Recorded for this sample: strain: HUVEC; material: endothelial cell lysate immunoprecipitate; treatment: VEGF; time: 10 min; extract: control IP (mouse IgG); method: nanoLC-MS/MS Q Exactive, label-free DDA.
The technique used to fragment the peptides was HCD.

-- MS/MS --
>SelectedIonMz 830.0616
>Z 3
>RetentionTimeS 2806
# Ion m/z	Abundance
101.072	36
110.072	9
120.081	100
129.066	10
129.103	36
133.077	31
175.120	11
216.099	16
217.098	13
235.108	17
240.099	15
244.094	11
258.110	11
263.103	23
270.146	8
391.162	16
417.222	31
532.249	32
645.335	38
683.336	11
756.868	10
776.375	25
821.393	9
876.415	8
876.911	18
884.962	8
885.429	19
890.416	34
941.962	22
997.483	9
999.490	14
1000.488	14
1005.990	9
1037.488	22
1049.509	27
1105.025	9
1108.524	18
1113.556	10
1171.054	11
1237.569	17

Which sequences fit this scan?
FDQSQIQEFKEAFNMIDQNR
Confidence in the match: almost certain, 99%

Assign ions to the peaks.
ion	m/z
imm Q	101.072
imm F	120.081
y_1	175.120
internal-QS	216.099
a_2	235.108
internal-QE-H2O	240.099
internal-DQ	244.094
internal-QE	258.110
b_2	263.103
b_3	391.162
y_3	417.222
y_4	532.249
y_5	645.335
y_11^2	683.336
y_12^2	756.868
y_6	776.375
y_13^2	821.393
y_14-H2O^2	876.415
y_14-NH3^2	876.911
y_14^2	885.429
y_7	890.416
y_15^2	941.962
y_16-NH3^2	997.483
y_16^2	1005.990
y_8	1037.488
y_17^2	1049.509
y_18-NH3^2	1105.025
y_9	1108.524
y_19^2	1171.054
y_10	1237.569

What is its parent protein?
Myosin regulatory light polypeptide 9 (MYL9, P24844), residues 26 to 45; the same sequence is also encoded elsewhere (other genes: 2).

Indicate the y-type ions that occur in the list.
y1, y3, y4, y5, y6, y7, y8, y9, y10, y11, y12, y13, y14, y15, y16, y17 and y19.